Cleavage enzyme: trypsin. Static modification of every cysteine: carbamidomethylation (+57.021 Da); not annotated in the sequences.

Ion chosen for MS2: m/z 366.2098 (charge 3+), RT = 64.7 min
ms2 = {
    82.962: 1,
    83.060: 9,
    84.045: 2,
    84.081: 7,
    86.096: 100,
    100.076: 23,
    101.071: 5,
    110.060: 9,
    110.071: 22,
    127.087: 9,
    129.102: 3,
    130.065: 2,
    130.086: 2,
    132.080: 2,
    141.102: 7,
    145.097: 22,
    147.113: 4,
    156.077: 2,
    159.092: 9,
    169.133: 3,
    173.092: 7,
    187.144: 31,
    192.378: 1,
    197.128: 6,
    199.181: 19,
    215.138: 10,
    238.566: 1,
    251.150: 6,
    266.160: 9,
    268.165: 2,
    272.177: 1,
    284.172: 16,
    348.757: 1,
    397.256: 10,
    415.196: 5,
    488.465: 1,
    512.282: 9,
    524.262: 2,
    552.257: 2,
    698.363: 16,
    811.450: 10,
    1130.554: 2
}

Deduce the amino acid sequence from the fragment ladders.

Charge 3+ and m/z 366.2098 put the neutral mass of the precursor at 1095.608 Da.

y fragments, read from the C-terminus, starting with one water and one proton (19.018):
y1 147.113: +128.095 = K
y2 284.172: +137.059 = H
y3 397.256: +113.084 = L/I
y4 512.282: +115.026 = D
y5 698.363: +186.081 = W
y6 811.450: +113.087 = L/I
Last y ion to MH+: 285.16 = a gap, perhaps V + W

Combined: [gap 285.16]LWDLHK. These steps give only the mass of each gap. Mass does not tell L from I, so L stands for either.

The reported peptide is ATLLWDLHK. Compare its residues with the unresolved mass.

285.16 = ATL (calculated 285.169)
Peptide mass: 1095.608 Da (calculated).

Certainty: 99%
Fragment ions: immonium K-17 (84.081), immonium L/I (86.096), immonium H (110.071), y1-18 (129.102), y1-17 (130.086), a2 (145.097), y1 (147.113), immonium W (159.092), b2 (173.092), internal-TL-28 (187.144), internal-TL-18 (197.128), internal-TL (215.138), internal-LH (251.150), y2-18 (266.160), b3-18 (268.165), y2 (284.172), y3 (397.256), internal-LWD (415.196), y4 (512.282), internal-WDLH (552.257), y5 (698.363), y6 (811.450)